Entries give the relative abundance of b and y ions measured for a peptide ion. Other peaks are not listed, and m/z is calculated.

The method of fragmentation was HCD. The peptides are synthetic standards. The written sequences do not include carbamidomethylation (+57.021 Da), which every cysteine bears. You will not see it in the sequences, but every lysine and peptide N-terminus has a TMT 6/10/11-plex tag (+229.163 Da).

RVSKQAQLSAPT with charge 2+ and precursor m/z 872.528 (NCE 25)
(217.118, 160)(y2) (288.155, 20)(y3) (386.271, 20)(b1) (564.866, 10)(b6 2+) (628.896, 90)(b7 2+) (685.438, 170)(b8 2+) (728.954, 270)(b9 2+) (764.472, 1000)(b10 2+) (812.999, 60)(b11 2+) (1456.900, 10)(b9)
(1527.937, 60)(b10)

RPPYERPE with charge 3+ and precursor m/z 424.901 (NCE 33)
(193.639, 286)(b1 2+) (245.113, 619)(y2) (372.224, 175)(b4 2+) (386.271, 175)(b1) (395.690, 143)(y6 2+) (401.214, 365)(y3) (436.745, 508)(b5 2+) (444.217, 413)(y7 2+) (514.796, 127)(b6 2+) (530.257, 1000)(y4)
(693.320, 603)(y5) (790.373, 444)(y6) (887.426, 381)(y7)

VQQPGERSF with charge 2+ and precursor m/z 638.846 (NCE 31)
(166.086, 70)(y1) (253.118, 130)(y2) (329.239, 430)(b1) (346.672, 10)(y6 2+) (409.219, 260)(y3) (457.297, 390)(b2) (512.790, 620)(b7 2+) (538.262, 20)(y4) (556.307, 220)(b8 2+) (585.356, 1000)(b3)
(595.283, 40)(y5) (692.336, 580)(y6) (739.430, 130)(b5) (820.395, 180)(y7) (868.473, 360)(b6) (948.453, 550)(y8)

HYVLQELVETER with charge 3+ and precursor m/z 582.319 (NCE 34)
(175.119, 330)(y1) (265.650, 150)(b2 2+) (315.184, 280)(b3 2+) (367.229, 500)(b1) (371.726, 190)(b4 2+) (405.209, 200)(y3) (435.755, 380)(b5 2+) (500.277, 480)(b6 2+) (530.292, 700)(b2) (534.252, 530)(y4)
(556.819, 40)(b7 2+) (629.361, 1000)(b3) (633.320, 780)(y5) (742.445, 490)(b4) (746.404, 480)(y6) (870.503, 100)(b5) (875.447, 500)(y7) (999.546, 110)(b6) (1003.505, 270)(y8) (1116.589, 100)(y9)

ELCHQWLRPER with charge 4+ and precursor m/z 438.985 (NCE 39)
(175.119, 550)(y1) (201.111, 30)(y3 2+) (279.161, 50)(y4 2+) (304.162, 40)(y2) (335.703, 120)(y5 2+) (359.213, 1000)(b1) (374.537, 140)(y8 3+) (385.197, 100)(b4 2+) (401.214, 510)(y3) (427.880, 20)(y9 3+)
(428.743, 550)(y6 2+) (449.226, 170)(b5 2+) (451.575, 20)(b8 3+) (472.297, 680)(b2) (492.772, 760)(y7 2+) (557.315, 10)(y4) (561.302, 400)(y8 2+) (598.808, 10)(b7 2+) (632.328, 470)(b3) (641.317, 110)(y9 2+)
(670.399, 20)(y5) (697.859, 50)(y10 2+) (769.386, 60)(b4) (856.479, 20)(y6)

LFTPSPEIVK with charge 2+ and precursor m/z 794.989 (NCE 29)
(343.254, 510)(b1) (376.276, 350)(y1) (407.765, 30)(y5 2+) (475.344, 170)(y2) (490.323, 450)(b2) (499.808, 50)(y7 2+) (550.332, 40)(y8 2+) (588.428, 130)(y3) (591.370, 1000)(b3) (775.455, 210)(b5)
(814.524, 280)(y5) (901.556, 70)(y6) (998.608, 980)(y7) (1001.551, 100)(b7) (1099.656, 240)(y8) (1114.635, 100)(b8) (1213.703, 160)(b9) (1246.724, 340)(y9)

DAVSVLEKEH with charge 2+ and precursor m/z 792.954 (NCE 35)
(156.077, 1000)(y1) (285.119, 30)(y2) (345.197, 520)(b1) (416.234, 210)(b2) (515.303, 190)(b3) (602.335, 140)(b4) (642.377, 120)(y3) (650.897, 80)(b8 2+) (701.403, 210)(b5) (715.419, 250)(b9 2+)
(771.420, 90)(y4) (814.487, 70)(b6) (884.504, 60)(y5) (943.530, 90)(b7) (1070.604, 90)(y7) (1169.673, 80)(y8) (1240.710, 50)(y9)

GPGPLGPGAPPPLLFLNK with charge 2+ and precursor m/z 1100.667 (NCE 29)
(287.192, 80)(b1) (376.276, 270)(y1) (384.244, 10)(b2) (441.266, 80)(b3) (490.319, 110)(y2) (538.319, 20)(b4) (603.403, 80)(y3) (634.402, 40)(y9 2+) (651.403, 200)(b5) (708.424, 270)(b6)
(750.471, 110)(y4) (862.498, 110)(b8) (863.555, 60)(y5) (880.537, 30)(y15 2+) (933.536, 880)(b9) (957.574, 220)(y17 2+) (1030.588, 70)(b10) (1073.692, 80)(y7) (1170.745, 150)(y8) (1267.798, 1000)(y9)
(1337.778, 30)(b13) (1338.835, 70)(y10) (1395.856, 30)(y11) (1450.862, 50)(b14) (1492.909, 200)(y12) (1549.930, 130)(y13) (1663.014, 20)(y14) (1760.067, 40)(y15)

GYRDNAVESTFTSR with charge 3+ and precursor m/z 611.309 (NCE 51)
(175.119, 1000)(y1) (262.151, 220)(y2) (287.192, 420)(b1) (303.682, 140)(b3 2+) (361.195, 390)(b4 2+) (363.199, 160)(y3) (414.198, 20)(y7 2+) (418.217, 290)(b5 2+) (450.255, 460)(b2) (453.735, 260)(b6 2+)
(503.269, 170)(b7 2+) (510.267, 150)(y4) (567.791, 390)(b8 2+) (606.356, 70)(b3) (611.307, 200)(b9 2+) (698.347, 240)(y6) (773.368, 80)(y13 2+) (827.389, 190)(y7) (829.405, 30)(b13 2+) (835.426, 70)(b5)
(906.463, 100)(b6) (926.458, 80)(y8) (997.495, 40)(y9) (1005.531, 40)(b7) (1111.538, 40)(y10) (1134.574, 50)(b8) (1221.606, 20)(b9) (1226.565, 20)(y11)

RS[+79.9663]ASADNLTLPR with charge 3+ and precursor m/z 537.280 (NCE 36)
(175.119, 1000)(y1) (193.639, 200)(b1 2+) (272.172, 360)(y2) (277.138, 200)(b2 2+) (356.173, 40)(b4 2+) (385.256, 180)(y3) (386.271, 120)(b1) (449.205, 200)(b6 2+) (486.303, 530)(y4) (506.227, 270)(b7 2+)
(599.388, 160)(y5) (713.430, 300)(y6) (828.457, 90)(y7) (899.495, 90)(y8) (986.527, 40)(y9) (1057.564, 40)(y10)

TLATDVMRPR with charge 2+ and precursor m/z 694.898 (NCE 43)
(175.119, 500)(y1) (272.172, 650)(y2) (331.218, 890)(b1) (444.302, 430)(b2) (515.339, 450)(b3) (559.313, 160)(y4) (658.382, 280)(y5) (731.414, 1000)(b5) (830.482, 260)(b6) (945.493, 60)(y8)
(961.523, 130)(b7) (1058.578, 80)(y9) (1117.624, 60)(b8) (1214.677, 160)(b9)

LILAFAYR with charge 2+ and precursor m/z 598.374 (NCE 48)
(175.119, 1000)(y1) (338.182, 170)(y2) (343.254, 970)(b1) (409.219, 130)(y3) (456.338, 900)(b2) (556.288, 80)(y4) (569.422, 920)(b3) (627.325, 100)(y5) (640.460, 900)(b4) (740.409, 150)(y6)
(787.528, 200)(b5) (853.493, 190)(y7)